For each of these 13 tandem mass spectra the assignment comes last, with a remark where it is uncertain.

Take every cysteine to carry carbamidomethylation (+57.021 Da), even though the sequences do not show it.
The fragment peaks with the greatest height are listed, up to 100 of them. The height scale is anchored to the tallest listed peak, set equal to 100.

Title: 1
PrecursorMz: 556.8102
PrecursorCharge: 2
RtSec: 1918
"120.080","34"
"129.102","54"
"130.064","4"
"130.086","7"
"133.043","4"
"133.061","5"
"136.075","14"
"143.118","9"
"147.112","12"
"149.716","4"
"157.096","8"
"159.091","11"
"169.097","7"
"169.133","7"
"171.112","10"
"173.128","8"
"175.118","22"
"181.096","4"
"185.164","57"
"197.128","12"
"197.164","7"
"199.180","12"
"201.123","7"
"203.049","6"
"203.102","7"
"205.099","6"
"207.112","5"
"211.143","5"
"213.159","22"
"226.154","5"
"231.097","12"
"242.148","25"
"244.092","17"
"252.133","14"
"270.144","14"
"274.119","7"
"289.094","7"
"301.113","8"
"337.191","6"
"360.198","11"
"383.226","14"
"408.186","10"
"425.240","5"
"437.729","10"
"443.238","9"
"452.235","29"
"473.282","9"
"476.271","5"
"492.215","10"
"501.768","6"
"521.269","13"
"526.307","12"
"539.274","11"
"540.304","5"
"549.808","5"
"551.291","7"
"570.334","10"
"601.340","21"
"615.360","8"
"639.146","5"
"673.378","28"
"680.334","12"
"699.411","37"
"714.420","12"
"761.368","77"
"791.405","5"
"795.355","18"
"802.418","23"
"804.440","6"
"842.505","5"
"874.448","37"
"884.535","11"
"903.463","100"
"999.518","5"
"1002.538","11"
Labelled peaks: -
Hits: none found

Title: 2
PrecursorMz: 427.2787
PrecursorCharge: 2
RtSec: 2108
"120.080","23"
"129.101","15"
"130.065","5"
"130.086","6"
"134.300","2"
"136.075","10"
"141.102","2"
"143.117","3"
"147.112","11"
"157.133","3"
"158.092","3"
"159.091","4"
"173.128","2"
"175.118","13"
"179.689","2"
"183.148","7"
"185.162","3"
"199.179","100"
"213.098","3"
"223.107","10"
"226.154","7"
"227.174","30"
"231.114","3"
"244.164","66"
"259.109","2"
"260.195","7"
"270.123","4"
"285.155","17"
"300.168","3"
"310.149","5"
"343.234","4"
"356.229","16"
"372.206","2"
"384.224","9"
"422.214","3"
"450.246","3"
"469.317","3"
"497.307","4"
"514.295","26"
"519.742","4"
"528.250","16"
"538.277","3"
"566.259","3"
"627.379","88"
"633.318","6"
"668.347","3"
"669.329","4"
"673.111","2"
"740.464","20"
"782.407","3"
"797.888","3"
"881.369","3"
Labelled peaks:
m/z 147.112: y1
m/z 244.164: y2
m/z 343.234: y3
m/z 514.295: y5
m/z 627.379: y6
m/z 740.464: y7
m/z 227.174: b2
m/z 129.101: y1-H2O
m/z 130.086: y1-NH3
m/z 226.154: y2-H2O
m/z 199.179: a2
m/z 285.155: int. LGN
m/z 384.224: int. LGNV
Hits:
1. LLLGNVPK (0.90)
Molecular formula: C40H72N10O10

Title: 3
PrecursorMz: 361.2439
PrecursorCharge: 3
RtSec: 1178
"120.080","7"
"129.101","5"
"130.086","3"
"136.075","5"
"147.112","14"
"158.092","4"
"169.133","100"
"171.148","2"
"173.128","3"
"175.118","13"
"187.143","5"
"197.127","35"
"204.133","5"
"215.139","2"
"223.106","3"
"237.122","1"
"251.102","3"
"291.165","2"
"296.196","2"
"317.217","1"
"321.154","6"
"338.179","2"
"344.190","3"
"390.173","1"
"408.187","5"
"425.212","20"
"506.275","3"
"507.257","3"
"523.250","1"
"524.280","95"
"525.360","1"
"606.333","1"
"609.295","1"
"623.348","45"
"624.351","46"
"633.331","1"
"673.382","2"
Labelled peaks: -
Hits: unassigned

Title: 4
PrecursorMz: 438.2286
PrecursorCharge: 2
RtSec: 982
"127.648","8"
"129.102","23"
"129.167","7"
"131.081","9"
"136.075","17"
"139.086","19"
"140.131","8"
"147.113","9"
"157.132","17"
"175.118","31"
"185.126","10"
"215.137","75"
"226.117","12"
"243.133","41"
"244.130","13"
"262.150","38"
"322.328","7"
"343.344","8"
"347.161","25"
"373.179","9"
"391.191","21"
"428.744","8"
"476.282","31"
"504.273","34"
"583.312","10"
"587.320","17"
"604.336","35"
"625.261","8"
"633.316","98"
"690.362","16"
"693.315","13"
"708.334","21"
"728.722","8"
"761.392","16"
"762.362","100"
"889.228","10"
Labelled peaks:
m/z 175.118: y1
m/z 262.150: y2
m/z 391.191: y3
m/z 504.273: y4
m/z 633.316: y5
m/z 762.362: y6
m/z 243.133: b2
m/z 373.179: y3-H2O
m/z 244.130: y4-NH3²⁺
m/z 215.137: a2
Hits:
1. IEELESR (0.98)
Molecular formula: C36H62N10O15

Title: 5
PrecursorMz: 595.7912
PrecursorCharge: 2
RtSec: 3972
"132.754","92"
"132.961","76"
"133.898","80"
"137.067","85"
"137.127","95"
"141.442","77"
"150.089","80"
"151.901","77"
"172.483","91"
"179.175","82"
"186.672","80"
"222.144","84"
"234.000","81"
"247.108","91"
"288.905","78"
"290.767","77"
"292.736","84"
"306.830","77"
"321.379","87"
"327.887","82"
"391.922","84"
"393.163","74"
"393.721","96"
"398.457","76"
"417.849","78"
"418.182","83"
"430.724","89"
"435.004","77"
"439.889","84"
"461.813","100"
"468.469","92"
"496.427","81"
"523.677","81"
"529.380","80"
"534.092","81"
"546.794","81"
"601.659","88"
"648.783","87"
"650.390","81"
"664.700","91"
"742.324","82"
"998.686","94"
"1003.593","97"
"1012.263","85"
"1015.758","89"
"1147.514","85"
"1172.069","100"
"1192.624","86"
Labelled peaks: -
Hits: no confident match

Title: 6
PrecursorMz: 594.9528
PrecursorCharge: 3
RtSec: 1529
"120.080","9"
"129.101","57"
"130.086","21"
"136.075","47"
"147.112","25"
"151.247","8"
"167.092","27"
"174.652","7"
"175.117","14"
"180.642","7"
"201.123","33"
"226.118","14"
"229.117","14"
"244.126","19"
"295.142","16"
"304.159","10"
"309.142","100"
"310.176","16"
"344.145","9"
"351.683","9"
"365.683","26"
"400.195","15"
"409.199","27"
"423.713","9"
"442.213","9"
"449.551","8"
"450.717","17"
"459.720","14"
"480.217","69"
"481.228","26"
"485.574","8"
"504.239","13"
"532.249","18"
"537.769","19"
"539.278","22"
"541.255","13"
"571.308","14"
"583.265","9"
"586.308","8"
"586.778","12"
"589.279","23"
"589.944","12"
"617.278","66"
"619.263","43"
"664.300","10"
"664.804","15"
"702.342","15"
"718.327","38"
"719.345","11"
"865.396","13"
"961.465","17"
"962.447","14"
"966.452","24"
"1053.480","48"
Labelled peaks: -
Hits: no peptide assigned

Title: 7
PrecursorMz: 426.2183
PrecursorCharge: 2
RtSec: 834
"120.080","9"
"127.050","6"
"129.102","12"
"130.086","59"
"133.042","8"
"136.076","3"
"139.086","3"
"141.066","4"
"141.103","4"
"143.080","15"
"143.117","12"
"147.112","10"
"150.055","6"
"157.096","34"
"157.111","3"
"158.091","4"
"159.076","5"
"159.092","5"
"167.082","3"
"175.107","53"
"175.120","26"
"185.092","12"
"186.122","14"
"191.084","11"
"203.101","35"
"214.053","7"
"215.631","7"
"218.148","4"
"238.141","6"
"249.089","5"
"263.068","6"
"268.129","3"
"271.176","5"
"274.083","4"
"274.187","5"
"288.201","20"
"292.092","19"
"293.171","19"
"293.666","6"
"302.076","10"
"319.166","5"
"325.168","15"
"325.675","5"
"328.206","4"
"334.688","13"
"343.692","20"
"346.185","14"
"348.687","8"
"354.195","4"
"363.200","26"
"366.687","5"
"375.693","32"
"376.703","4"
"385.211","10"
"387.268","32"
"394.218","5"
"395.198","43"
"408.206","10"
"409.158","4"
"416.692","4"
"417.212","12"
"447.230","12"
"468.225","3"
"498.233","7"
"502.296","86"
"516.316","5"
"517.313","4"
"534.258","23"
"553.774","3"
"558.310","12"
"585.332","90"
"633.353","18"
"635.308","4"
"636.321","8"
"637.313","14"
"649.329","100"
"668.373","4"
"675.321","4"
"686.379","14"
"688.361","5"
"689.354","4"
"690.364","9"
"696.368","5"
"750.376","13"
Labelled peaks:
m/z 175.120: y1
m/z 288.201: y2
m/z 387.268: y3
m/z 502.296: y4
m/z 649.329: y5
m/z 325.168: y5²⁺
m/z 750.376: y6
m/z 375.693: y6²⁺
m/z 203.101: b2
m/z 158.091: y1-NH3
m/z 271.176: y2-NH3
m/z 585.332: y5-CH4SO
m/z 293.171: y5-CH4SO²⁺
m/z 686.379: y6-CH4SO
m/z 343.692: y6-CH4SO²⁺
m/z 366.687: y6-H2O²⁺
m/z 185.092: b2-H2O
m/z 175.107: a2
m/z 394.218: precursor-CH4SO²⁺
m/z 417.212: precursor-H2O²⁺
Hits:
1. TTM[Oxidation]DVIR (0.95)
Molecular formula: C34H62N10O13S

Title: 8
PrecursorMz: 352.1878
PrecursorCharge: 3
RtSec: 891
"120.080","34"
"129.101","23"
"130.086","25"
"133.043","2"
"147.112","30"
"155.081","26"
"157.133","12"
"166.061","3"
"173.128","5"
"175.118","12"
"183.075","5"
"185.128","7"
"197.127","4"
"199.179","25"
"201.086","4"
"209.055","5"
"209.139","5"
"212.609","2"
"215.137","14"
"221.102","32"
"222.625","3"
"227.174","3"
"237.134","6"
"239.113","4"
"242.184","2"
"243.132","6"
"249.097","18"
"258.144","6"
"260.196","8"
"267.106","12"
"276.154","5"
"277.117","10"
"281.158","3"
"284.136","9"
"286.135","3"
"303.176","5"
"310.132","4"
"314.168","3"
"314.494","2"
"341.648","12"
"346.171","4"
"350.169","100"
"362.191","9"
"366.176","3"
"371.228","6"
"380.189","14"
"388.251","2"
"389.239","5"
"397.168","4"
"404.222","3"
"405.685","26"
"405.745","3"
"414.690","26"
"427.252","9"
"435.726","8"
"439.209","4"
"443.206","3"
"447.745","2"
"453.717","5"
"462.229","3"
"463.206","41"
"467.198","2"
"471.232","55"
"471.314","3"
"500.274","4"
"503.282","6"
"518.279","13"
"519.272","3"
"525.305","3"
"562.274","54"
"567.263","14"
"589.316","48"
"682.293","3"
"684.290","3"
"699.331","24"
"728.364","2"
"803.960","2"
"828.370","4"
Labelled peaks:
m/z 175.118: y1
m/z 303.176: y2
m/z 463.206: y3
m/z 562.274: y4
m/z 699.331: y5
m/z 350.169: y5²⁺
m/z 828.370: y6
m/z 414.690: y6²⁺
m/z 471.232: y7²⁺
m/z 227.174: b2
m/z 405.685: y6-H2O²⁺
m/z 462.229: y7-H2O²⁺
m/z 199.179: a2
m/z 209.139: int. HV-CO
m/z 215.137: int. LE-CO
m/z 237.134: int. HV
m/z 239.113: int. EH-CO
m/z 243.132: int. LE
m/z 249.097: int. EH-H2O
m/z 267.106: int. EH
m/z 366.176: int. EHV
m/z 380.189: int. LEH
m/z 133.043: imm. C(cam)
Hits:
1. LLEHVCQR (0.99)
Molecular formula: C44H75N15O13S

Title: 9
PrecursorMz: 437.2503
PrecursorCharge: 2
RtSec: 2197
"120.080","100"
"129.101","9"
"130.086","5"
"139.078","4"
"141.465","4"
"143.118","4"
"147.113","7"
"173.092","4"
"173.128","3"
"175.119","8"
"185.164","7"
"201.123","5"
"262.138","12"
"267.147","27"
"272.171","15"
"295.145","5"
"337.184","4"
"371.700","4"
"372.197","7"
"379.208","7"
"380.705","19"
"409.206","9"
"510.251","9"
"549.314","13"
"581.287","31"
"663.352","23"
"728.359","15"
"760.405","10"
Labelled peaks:
m/z 175.119: y1
m/z 379.208: y3
m/z 549.314: y5
m/z 663.352: y6
m/z 760.405: y7
m/z 380.705: y7²⁺
m/z 372.197: y7-NH3²⁺
m/z 120.080: imm. F
Hits:
1. LPNGIFGR (0.90)
Molecular formula: C40H64N12O10

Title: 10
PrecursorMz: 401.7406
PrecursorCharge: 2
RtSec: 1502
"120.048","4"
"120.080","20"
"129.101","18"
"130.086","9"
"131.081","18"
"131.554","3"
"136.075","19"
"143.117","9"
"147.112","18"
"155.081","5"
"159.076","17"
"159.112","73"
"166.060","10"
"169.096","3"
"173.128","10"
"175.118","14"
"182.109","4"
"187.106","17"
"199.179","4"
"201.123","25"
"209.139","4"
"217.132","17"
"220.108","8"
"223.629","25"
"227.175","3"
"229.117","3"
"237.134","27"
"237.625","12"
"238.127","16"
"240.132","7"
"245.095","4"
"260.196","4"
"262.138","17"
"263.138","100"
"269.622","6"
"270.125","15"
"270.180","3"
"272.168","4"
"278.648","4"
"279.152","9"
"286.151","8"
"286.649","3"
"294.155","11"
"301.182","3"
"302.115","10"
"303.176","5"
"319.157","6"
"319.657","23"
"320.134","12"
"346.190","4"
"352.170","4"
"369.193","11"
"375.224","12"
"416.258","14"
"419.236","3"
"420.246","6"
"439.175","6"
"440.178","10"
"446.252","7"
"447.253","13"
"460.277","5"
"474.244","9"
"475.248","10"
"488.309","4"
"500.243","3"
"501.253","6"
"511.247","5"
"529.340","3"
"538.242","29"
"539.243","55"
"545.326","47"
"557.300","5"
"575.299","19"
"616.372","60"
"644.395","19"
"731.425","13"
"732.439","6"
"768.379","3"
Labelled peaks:
m/z 147.112: y1
m/z 262.138: y2
m/z 375.224: y3
m/z 488.309: y4
m/z 545.326: y5
m/z 644.395: y6
m/z 731.425: y7
m/z 159.076: b2
m/z 129.101: y1-H2O
m/z 130.086: y1-NH3
m/z 240.132: b3-H2O
m/z 131.081: a2
Hits:
1. ASVGILDK (0.90)
Molecular formula: C35H63N9O12

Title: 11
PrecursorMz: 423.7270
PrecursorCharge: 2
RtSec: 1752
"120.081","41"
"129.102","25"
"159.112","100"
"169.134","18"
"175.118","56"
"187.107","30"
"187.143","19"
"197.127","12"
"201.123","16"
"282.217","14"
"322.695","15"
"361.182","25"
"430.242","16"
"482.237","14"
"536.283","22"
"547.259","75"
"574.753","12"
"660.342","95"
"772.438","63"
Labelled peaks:
m/z 175.118: y1
m/z 361.182: y3
m/z 547.259: y4
m/z 660.342: y5
m/z 187.107: b2
m/z 159.112: a2
Hits:
1. SVIWGER (0.75)

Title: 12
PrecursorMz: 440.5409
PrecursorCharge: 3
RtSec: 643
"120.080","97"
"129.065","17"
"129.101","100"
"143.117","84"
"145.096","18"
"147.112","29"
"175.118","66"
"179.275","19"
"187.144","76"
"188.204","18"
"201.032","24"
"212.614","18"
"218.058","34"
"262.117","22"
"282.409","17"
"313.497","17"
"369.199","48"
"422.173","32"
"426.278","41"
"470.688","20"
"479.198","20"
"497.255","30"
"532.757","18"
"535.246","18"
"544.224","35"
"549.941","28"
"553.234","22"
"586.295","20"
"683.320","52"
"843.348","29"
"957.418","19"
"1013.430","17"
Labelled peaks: -
Hits: none found

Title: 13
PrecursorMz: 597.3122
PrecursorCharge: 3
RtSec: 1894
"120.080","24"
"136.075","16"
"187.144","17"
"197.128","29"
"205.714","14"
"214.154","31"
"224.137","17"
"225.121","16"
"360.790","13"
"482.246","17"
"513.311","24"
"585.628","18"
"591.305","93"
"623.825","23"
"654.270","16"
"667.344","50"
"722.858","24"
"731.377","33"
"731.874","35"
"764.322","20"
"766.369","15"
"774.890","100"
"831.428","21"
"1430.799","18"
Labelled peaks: -
Hits: none found

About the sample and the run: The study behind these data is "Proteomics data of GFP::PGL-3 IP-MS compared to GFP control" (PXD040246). The sample analysed here came from Caenorhabditis elegans. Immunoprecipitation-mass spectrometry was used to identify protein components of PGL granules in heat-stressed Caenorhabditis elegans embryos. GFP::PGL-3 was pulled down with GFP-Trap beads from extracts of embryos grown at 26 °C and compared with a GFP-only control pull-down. Sample details: material: embryos; treatment: heat stress (26 °C); extract: GFP-Trap immunoprecipitation. For digestion, trypsin was used. Run on Orbitrap Exploris 480, fragmented with HCD.